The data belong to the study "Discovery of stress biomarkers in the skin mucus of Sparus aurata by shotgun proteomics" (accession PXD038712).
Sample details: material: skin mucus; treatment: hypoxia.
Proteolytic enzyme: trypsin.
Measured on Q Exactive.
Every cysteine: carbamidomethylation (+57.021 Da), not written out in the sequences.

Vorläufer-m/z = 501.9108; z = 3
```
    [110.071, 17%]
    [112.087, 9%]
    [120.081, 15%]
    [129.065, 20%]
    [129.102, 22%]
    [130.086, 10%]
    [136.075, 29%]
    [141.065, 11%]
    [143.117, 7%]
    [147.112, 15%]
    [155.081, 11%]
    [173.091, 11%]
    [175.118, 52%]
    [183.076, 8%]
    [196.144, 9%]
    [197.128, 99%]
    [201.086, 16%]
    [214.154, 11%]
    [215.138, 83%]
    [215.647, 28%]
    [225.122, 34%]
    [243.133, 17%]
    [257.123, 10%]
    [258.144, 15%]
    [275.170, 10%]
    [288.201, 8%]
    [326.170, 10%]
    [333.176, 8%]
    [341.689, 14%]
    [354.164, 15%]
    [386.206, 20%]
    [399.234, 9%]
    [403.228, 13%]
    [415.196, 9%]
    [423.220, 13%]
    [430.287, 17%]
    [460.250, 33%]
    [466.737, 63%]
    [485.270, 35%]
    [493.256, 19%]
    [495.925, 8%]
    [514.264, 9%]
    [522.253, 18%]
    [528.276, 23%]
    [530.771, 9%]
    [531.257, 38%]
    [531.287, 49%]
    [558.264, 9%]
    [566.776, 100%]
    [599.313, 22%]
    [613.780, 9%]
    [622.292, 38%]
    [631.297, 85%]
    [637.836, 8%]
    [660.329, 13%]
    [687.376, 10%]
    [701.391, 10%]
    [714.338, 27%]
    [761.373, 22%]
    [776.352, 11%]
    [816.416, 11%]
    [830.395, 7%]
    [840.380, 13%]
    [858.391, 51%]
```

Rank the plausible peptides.
* ELEAESYHDVRR, very strong, 99%

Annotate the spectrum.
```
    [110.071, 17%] immonium H
    [112.087, 9%] immonium R-NH3
    [120.081, 15%] unknown
    [129.065, 20%] unknown
    [129.102, 22%] unknown
    [130.086, 10%] unknown
    [136.075, 29%] immonium Y
    [141.065, 11%] unknown
    [143.117, 7%] unknown
    [147.112, 15%] unknown
    [155.081, 11%] unknown
    [173.091, 11%] internal-EA-CO
    [175.118, 52%] y(1)+
    [183.076, 8%] internal-EA-H2O
    [196.144, 9%] unknown
    [197.128, 99%] unknown
    [201.086, 16%] internal-EA
    [214.154, 11%] unknown
    [215.138, 83%] a(2)+
    [215.647, 28%] y(3)++
    [225.122, 34%] b(2)-H2O+
    [243.133, 17%] b(2)+
    [257.123, 10%] unknown
    [258.144, 15%] unknown
    [275.170, 10%] unknown
    [288.201, 8%] unknown
    [326.170, 10%] unknown
    [333.176, 8%] y(5)-NH3++
    [341.689, 14%] y(5)++
    [354.164, 15%] b(3)-H2O+
    [386.206, 20%] unknown
    [399.234, 9%] unknown
    [403.228, 13%] unknown
    [415.196, 9%] unknown
    [423.220, 13%] y(6)++
    [430.287, 17%] y(3)+
    [460.250, 33%] unknown
    [466.737, 63%] y(7)++
    [485.270, 35%] unknown
    [493.256, 19%] unknown
    [495.925, 8%] unknown
    [514.264, 9%] unknown
    [522.253, 18%] y(8)-H2O++
    [528.276, 23%] unknown
    [530.771, 9%] unknown
    [531.257, 38%] y(8)++
    [531.287, 49%] unknown
    [558.264, 9%] y(9)-NH3++
    [566.776, 100%] y(9)++
    [599.313, 22%] unknown
    [613.780, 9%] unknown
    [622.292, 38%] y(10)-H2O++
    [631.297, 85%] y(10)++
    [637.836, 8%] unknown
    [660.329, 13%] unknown
    [687.376, 10%] unknown
    [701.391, 10%] unknown
    [714.338, 27%] unknown
    [761.373, 22%] unknown
    [776.352, 11%] unknown
    [816.416, 11%] unknown
    [830.395, 7%] unknown
    [840.380, 13%] unknown
    [858.391, 51%] unknown
```